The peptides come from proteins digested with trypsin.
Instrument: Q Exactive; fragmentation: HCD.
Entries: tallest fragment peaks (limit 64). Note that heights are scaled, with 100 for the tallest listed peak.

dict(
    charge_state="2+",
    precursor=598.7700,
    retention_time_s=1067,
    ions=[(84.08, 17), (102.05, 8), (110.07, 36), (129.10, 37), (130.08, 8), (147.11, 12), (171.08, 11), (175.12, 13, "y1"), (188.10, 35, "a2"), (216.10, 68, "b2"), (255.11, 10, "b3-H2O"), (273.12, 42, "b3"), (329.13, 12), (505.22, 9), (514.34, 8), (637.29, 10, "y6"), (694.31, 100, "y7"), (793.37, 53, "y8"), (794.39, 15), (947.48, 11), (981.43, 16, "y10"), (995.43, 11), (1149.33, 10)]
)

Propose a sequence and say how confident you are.
NTGMVGSSNSSR
Posterior probability: 99%
Competing matches: none close

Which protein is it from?
Protein phosphatase PP2A regulatory subunit B (CDC55, Q00362), residues 431 to 442.

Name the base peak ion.
The ion y7 accounts for m/z 694.31: the last 7 residues (GSSNSSR), charge 1+.